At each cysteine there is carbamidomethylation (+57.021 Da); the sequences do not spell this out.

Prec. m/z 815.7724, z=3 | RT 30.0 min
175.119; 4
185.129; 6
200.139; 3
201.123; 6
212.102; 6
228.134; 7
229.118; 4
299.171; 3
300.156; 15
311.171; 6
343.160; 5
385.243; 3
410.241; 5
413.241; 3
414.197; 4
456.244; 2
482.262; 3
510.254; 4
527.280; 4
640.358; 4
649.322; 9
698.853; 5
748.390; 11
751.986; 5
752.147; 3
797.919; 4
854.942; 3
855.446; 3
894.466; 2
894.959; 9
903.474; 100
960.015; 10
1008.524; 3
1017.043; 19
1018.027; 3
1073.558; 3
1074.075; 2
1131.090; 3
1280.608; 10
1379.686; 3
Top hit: ALDINLPNVVVPSAGRPSNNQNR (99%)
From protein: 40S ribosomal protein S17, putative (BN1205_040350, A0A0F7UNF9) | Residues: 108-130 | Residues the ladder does not order: A1-L2, P12-N22
Fragment annotation:
- y1, 175.119
- b2, 185.129
- int IN-28, 200.139
- int LD-28, 201.123
- int PN, 212.102
- int IN, 228.134
- int LD, 229.118
- b3, 300.156
- int PNV, 311.171
- int DIN, 343.160
- a4, 385.243
- int PNVV, 410.241
- b4, 413.241
- int LDIN, 456.244
- b5-17, 510.254
- b5, 527.280
- b6, 640.358
- y12^2, 649.322
- y13^2, 698.853
- y14^2, 748.390
- y15^2, 797.919
- y16^2, 854.942
- y16^2 13C, 855.446
- y17-18^2, 894.466
- y17-17^2, 894.959
- y17^2, 903.474
- y18^2, 960.015
- y19-17^2, 1008.524
- y19^2, 1017.043
- y20^2, 1073.558
- y21^2, 1131.090
- y12-17, 1280.608
- y13-17, 1379.686

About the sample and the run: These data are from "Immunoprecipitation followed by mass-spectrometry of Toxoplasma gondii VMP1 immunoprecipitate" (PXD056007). Species of origin: Toxoplasma gondii RH. The sample: strain: RH TIR1; material: tachyzoites grown in human foreskin fibroblasts; genotype: VMP1 auxin-inducible degron, HA-tagged; treatment: no auxin (IAA); time: 48 h post-infection; extract: anti-HA immunoprecipitate. Digestion protease: trypsin. Run on Q Exactive HF, fragmented with HCD.